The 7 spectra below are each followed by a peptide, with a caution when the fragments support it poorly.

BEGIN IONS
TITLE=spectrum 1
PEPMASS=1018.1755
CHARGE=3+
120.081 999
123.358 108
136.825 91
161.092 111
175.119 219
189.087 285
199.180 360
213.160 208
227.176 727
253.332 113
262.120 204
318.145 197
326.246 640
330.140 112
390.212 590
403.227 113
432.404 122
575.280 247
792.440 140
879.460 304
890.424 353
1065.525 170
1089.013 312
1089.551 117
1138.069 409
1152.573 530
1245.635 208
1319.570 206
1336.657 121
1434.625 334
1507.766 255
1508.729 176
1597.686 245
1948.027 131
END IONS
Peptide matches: unknown

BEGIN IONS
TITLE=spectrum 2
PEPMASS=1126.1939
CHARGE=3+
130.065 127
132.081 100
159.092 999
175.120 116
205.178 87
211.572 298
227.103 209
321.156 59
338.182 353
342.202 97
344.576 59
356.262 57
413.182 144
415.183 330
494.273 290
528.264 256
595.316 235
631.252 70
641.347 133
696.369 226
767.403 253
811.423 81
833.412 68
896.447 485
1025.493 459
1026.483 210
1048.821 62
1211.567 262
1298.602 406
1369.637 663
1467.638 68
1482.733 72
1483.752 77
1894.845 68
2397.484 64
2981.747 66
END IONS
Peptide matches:
- ADIDLLTSGADFDM[Oxidation]PEWLASWEEATTGVYR isolated at M+1, 85%
- ADIDLLTSGADFDMPEW[Oxidation]LASWEEATTGVYR isolated at M+1, 10%
The fragments leave the site open.
Modified residues: oxidation on M14
Theoretical neutral mass: 3374.5289 Da
Taxon: Bacillus subtilis
Assignments (first sequence): 159.092 is immonium W, 175.120 is y1, 227.103 is internal-PE, 321.156 is y2-NH3, 338.182 is y2, 342.202 is internal-IDL, 413.182 is internal-PEW, 415.183 is b4, 494.273 is y4, 528.264 is b5, 595.316 is y5, 641.347 is b6, 696.369 is y6, 767.403 is y7, 811.423 is b8-H2O, 896.447 is y8, 1025.493 is y9, 1211.567 is y10, 1298.602 is y11, 1369.637 is y12, 1482.733 is y13

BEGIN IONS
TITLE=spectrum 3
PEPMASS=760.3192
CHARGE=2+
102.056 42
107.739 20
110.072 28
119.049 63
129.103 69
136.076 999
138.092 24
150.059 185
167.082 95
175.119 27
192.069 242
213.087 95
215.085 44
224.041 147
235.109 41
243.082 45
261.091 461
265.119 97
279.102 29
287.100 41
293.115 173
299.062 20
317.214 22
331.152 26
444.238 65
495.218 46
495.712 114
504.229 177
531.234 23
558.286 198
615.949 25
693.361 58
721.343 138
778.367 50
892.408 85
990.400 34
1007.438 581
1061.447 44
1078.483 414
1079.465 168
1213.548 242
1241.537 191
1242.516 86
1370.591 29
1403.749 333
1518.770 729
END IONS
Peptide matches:
- RC[+71.0371]LNYGNDAYEM, 90%
Taxon: Bacillus subtilis
Assignments: 102.056 is immonium E, 136.076 is immonium Y, 150.059 is y1, 235.109 is internal-AY, 261.091 is y2-H2O, 265.119 is internal-YE-CO, 279.102 is y2, 287.100 is internal-GND, 293.115 is internal-YE, 331.152 is b2, 444.238 is b3, 495.218 is b8-H2O++, 495.712 is b8-NH3++, 504.229 is b8++, 531.234 is b9-NH3++, 558.286 is b4, 721.343 is b5, 778.367 is b6, 892.408 is b7, 990.400 is b8-NH3, 1007.438 is b8, 1061.447 is b9-NH3, 1078.483 is b9, 1213.548 is a10, 1241.537 is b10, 1370.591 is b11

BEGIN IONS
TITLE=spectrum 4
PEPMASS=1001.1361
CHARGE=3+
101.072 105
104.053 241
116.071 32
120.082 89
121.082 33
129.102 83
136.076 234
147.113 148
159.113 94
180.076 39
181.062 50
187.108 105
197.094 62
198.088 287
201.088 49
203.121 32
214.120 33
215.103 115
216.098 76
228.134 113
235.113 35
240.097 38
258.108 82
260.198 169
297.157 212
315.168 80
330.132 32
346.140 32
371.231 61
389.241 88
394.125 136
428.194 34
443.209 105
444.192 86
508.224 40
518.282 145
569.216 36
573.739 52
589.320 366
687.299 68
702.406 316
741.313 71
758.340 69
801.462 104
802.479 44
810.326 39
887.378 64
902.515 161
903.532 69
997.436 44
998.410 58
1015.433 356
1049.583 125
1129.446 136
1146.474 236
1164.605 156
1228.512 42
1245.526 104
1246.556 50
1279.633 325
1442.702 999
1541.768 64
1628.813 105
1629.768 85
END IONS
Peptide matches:
- E[Methyl]AAGNETAEQMVQSVYDDFTVIAEELK, 75%
- EAAGNE[Methyl]TAEQMVQSVYDDFTVIAEELK, 10%
The fragments leave the site open.
Taxon: Bacillus subtilis
Assignments (first sequence): 101.072 is immonium Q, 104.053 is immonium M, 116.071 is a1, 120.082 is immonium F, 129.102 is y1-H2O, 136.076 is immonium Y, 147.113 is y1, 187.108 is a2, 197.094 is b2-H2O, 198.088 is internal-QS-H2O, 201.088 is internal-AE, 215.103 is b2, 216.098 is internal-QS, 228.134 is internal-VQ, 240.097 is internal-EQ-H2O, 258.108 is internal-EQ, 260.198 is y2, 297.157 is internal-VQS-H2O, 315.168 is internal-VQS, 330.132 is internal-AEE, 371.231 is y3-H2O, 389.241 is y3, 394.125 is internal-YDD, 518.282 is y4, 569.216 is b6-NH3, 589.320 is y5, 687.299 is b7, 702.406 is y6, 741.313 is b8-NH3, 758.340 is b8, 801.462 is y7, 887.378 is b9, 902.515 is y8, 997.436 is b10-H2O, 998.410 is b10-NH3, 1015.433 is b10, 1049.583 is y9, 1129.446 is b11-NH3, 1146.474 is b11, 1164.605 is y10, 1228.512 is b12-NH3, 1245.526 is b12, 1279.633 is y11, 1442.702 is y12, 1541.768 is y13, 1628.813 is y14

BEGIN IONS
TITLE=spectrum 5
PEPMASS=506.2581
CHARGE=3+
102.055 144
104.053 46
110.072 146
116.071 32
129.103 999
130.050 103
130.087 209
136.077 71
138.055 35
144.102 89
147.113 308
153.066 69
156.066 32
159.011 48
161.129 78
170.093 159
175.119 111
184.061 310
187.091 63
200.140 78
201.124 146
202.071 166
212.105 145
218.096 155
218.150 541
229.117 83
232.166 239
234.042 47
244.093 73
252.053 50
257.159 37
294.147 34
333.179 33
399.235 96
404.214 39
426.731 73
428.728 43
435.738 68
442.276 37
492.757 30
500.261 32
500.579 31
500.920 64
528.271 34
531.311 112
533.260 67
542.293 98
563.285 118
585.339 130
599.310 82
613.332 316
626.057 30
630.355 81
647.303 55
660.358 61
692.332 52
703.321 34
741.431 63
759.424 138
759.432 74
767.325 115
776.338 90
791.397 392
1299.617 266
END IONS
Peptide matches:
- RLEE[Methyl]AKENEADAK, 80%
Assignments: 102.055 is immonium E, 129.103 is y1-H2O, 130.087 is y1-NH3, 147.113 is y1, 200.140 is y2-H2O, 201.124 is y2-NH3, 218.150 is y2, 333.179 is y3, 399.235 is b3, 404.214 is y4, 426.731 is b7-H2O++, 435.738 is b7++, 492.757 is b8++, 500.261 is parent-H2O+++, 500.579 is parent-NH3+++, 533.260 is y5, 542.293 is b4, 585.339 is a5, 613.332 is b5, 647.303 is y6, 741.431 is b6, 776.338 is y7, 1299.617 is b11

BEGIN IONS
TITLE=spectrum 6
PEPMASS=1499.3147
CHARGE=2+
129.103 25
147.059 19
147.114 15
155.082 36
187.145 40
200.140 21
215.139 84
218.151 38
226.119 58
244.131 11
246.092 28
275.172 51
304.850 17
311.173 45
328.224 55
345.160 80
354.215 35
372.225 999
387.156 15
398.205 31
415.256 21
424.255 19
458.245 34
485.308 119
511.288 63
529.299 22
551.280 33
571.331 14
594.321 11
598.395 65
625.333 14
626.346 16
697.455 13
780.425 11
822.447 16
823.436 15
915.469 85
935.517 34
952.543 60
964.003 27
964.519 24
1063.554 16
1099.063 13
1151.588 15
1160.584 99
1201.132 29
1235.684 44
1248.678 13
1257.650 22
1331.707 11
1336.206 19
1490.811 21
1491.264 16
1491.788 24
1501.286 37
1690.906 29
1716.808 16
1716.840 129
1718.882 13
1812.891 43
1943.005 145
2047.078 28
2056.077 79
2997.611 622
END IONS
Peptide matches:
- TLISNPVNIADAVAEADLLIC[Propionamide]AVLIPGAK with a sodium ion in place of a proton (+21.982 Da); the site is not settled, 40%
Assignments: 129.103 is y1-H2O, 147.114 is y1, 155.082 is internal-PG, 187.145 is a2, 200.140 is y2-H2O, 215.139 is b2, 218.151 is y2, 226.119 is internal-PGA, 246.092 is internal-C[+71.0371]A, 275.172 is y3, 311.173 is internal-NPV, 328.224 is b3, 345.160 is internal-C[+71.0371]AV, 354.215 is y4-H2O, 372.225 is y4, 398.205 is internal-SNPV, 415.256 is b4, 424.255 is internal-PVNI, 458.245 is internal-IC[+71.0371]AV, 485.308 is y5, 511.288 is b5-H2O, 529.299 is b5, 598.395 is y6, 626.346 is b6, 697.455 is y7, 822.447 is b8-NH3, 935.517 is b9-NH3, 952.543 is b9, 1160.584 is b11, 1490.811 is parent-NH3++, 1716.840 is b17, 1812.891 is b18-NH3, 1943.005 is b19, 2056.077 is b20

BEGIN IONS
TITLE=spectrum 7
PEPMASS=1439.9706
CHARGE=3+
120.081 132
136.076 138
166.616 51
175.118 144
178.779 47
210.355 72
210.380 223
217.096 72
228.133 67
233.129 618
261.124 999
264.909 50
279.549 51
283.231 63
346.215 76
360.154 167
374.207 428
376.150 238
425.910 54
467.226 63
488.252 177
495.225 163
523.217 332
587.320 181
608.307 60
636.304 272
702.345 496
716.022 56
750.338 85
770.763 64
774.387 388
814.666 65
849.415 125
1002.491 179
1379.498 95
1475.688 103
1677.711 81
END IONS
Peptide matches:
- FDPYINVDPGTM[Oxidation]SPYQHGEVFVTDDGAETDLDLGHYER isolated at M+2, 55%
- FDPYINVDP[Oxidation]GTMSPYQHGEVFVTDDGAETDLDLGHYER isolated at M+2, 25%
The fragments leave the site open.
Assignments (first sequence): 120.081 is immonium F, 136.076 is immonium Y, 175.118 is y1, 360.154 is b3, 374.207 is internal-PYI, 376.150 is internal-DPY, 467.226 is y3, 488.252 is internal-PYIN, 495.225 is a4, 523.217 is b4, 587.320 is internal-PYINV, 608.307 is a5, 636.304 is b5, 702.345 is internal-PYINVD, 750.338 is b6, 774.387 is y6, 849.415 is b7, 1002.491 is y8, 1475.688 is y13

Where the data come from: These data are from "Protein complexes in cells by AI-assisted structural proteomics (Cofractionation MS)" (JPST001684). The sample originates from Bacillus subtilis subsp. subtilis str. 168. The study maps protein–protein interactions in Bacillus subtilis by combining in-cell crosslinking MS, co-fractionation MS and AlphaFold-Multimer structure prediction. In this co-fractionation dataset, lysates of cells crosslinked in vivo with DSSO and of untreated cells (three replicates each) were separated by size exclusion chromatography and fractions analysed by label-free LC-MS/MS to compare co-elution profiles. Digestion enzyme: trypsin. The data come from Q Exactive.